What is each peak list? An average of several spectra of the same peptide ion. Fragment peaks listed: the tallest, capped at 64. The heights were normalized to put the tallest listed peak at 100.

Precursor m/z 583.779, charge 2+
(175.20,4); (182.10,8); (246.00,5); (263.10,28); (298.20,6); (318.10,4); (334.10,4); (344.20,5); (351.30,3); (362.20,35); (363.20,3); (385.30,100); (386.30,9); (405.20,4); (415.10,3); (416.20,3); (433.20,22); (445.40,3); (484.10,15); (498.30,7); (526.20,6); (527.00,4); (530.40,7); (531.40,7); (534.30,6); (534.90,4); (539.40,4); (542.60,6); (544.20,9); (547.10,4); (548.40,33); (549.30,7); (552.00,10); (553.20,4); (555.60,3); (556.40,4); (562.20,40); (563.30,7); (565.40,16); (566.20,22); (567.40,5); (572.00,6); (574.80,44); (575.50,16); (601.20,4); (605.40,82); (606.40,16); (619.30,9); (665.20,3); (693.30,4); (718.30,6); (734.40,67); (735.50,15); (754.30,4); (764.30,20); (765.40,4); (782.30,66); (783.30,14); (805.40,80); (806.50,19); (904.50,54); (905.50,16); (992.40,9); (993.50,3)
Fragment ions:
m/z 175.20: y1
m/z 263.10: b2
m/z 334.10: a3
m/z 344.20: b3-H2O
m/z 362.20: b3
m/z 363.20: b3 isotope
m/z 385.30: y3
m/z 386.30: y3 isotope
m/z 405.20: a4
m/z 415.10: b4-H2O
m/z 433.20: b4
m/z 530.40: y4-H2O
m/z 531.40: y4-NH3
m/z 544.20: b5-H2O
m/z 548.40: y4
m/z 549.30: y4 isotope
m/z 562.20: b5
m/z 563.30: b5 isotope
m/z 574.80: precursor-H2O²⁺
m/z 601.20: b6-H2O
m/z 605.40: y5
m/z 606.40: y5 isotope
m/z 619.30: b6
m/z 734.40: y6
m/z 735.50: y6 isotope
m/z 754.30: a7
m/z 764.30: b7-H2O
m/z 765.40: b7-H2O isotope
m/z 782.30: b7
m/z 783.30: b7 isotope
m/z 805.40: y7
m/z 806.50: y7 isotope
m/z 904.50: y8
m/z 905.50: y8 isotope
m/z 992.40: b9
m/z 993.50: b9 isotope
Candidates:
- DM(+15.99)VAEGYPIR (0.99)
Mods: oxidation on M2; Formula: C50H79N13O17S; Matched intensity: 82%; Residues the ladder does not order: D1-M2, P8-I9

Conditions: The specimen is from Schizosaccharomyces pombe. Fragmented using CID. Low-resolution MS/MS; allow 0.5 m/z on fragment masses.